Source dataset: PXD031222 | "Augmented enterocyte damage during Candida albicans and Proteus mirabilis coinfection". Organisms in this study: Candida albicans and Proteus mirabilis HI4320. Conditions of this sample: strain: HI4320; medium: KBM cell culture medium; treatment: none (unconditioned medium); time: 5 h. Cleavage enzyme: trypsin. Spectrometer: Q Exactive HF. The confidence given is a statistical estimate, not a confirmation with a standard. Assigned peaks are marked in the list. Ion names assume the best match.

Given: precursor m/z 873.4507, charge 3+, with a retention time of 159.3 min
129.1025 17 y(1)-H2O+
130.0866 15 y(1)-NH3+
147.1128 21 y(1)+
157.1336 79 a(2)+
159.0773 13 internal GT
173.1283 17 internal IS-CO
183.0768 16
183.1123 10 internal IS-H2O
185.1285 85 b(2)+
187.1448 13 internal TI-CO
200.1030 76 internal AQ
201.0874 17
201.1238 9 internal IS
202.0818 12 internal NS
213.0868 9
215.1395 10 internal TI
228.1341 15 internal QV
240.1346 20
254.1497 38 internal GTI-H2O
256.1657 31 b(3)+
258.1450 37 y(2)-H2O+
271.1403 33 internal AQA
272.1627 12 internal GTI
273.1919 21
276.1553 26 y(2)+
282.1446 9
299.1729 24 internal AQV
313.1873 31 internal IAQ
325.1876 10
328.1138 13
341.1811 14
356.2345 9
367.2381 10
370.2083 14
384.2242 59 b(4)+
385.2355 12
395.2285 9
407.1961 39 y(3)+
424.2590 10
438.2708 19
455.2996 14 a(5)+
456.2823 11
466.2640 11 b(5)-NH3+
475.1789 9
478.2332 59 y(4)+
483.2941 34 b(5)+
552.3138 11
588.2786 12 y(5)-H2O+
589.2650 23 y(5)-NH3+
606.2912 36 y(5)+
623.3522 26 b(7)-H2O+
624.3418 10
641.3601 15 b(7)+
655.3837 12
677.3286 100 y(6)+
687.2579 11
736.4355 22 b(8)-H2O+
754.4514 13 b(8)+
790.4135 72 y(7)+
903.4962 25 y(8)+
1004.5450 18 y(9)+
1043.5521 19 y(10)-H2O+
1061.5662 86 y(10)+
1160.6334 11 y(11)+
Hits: {"AIAQVGTISANSDETVGTLIAQAMEK": 0.99}
PTMs: none | Chemical formula: C110H188N30O41S | Monoisotopic mass: 2617.3269 Da | Precursor mass error: +1.3 ppm | Explained intensity: 83% | From protein: Chaperonin GroEL (groEL, B4EXE2) | Protein positions: 143-168 | Species: Proteus mirabilis | Measured neutral mass: 2617.330 Da